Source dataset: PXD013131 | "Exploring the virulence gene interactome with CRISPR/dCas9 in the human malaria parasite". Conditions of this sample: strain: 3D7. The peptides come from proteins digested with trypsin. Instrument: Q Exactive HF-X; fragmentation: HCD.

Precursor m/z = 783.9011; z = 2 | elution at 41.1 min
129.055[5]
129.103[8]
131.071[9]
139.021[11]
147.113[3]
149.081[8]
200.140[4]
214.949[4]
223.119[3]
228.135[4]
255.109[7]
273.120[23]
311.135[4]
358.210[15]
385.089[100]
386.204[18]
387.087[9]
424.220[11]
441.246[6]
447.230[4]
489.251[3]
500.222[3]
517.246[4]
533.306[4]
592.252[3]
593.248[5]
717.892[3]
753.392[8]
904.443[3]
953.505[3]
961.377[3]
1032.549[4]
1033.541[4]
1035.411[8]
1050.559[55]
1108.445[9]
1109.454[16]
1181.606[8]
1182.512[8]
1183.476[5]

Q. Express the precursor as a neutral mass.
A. The neutral mass is 1565.788 Da, from (m/z − 1.00728) × 2.

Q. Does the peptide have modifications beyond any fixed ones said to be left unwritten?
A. Modifications to report: none.

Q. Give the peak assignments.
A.
129.103,y1-H2O
147.113,y1
255.109,b3-H2O
273.120,b3
358.210,a4
386.204,b4
489.251,a5
500.222,b5-NH3
517.246,b5
533.306,y5
753.392,y7
953.505,y9
1032.549,y10-H2O
1033.541,y10-NH3
1050.559,y10
1181.606,y11

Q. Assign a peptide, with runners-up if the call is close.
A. GTNLMPSIGYGSNKK (0.99)

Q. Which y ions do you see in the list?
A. y1, y5, y7, y9, y10 and y11.